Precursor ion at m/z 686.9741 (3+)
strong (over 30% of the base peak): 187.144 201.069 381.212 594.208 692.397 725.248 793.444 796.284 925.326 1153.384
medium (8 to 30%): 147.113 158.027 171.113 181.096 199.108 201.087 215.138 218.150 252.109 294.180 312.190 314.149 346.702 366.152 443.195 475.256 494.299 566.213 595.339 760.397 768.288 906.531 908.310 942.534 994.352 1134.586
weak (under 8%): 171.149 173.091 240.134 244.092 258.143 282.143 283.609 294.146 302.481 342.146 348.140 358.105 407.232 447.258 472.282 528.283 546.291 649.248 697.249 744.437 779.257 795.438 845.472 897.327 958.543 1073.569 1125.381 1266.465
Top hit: HNNC(nem)MAEC(nem)LTPTIYAK
Confidence in the match: 99%
Close rivals: none
Mods: N-ethylmaleimide on C4 and N-ethylmaleimide on C8; Calculated mass: 2057.9009 Da; Explained intensity: 76%; Bonds covered: 14 of 15; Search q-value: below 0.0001; Observed mass: 2057.900 Da
Marked peaks: y1 147.113, y2 218.150, y3 381.212, y4 494.299, y5 595.339, y6 692.397, y6²⁺ 346.702, y7 793.444, y8 906.531, y9 1134.586, b2 252.109, b3 366.152, b4 594.208, b5 725.248, b6 796.284, b7 925.326, b8 1153.384, b9 1266.465, b3-H2O 348.140, b6-NH3 779.257, b7-NH3 908.310, a4 566.213, a5 697.249, a6 768.288, a7 897.327, a8 1125.381, int TP-CO 171.113, int AE-CO 173.091, int TP-H2O 181.096, int LT-CO 187.144, int TP 199.108, int AE 201.087, int LT 215.138, int LTP-H2O 294.180, int LTP 312.190, int C(nem)L 342.146, int EC(nem) 358.105, int C(nem)LT 443.195, int PTIY 475.256, int PTIYA 546.291

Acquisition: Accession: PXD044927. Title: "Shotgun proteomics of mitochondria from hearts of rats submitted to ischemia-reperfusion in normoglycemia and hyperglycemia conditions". organism=Rattus norvegicus. Experimental condition: material: cardiac mitochondria; treatment: ex vivo ischemia-reperfusion; medium: hyperglycemic Krebs-Henseleit buffer. enzyme=trypsin. Acquisition instrument: Q Exactive HF.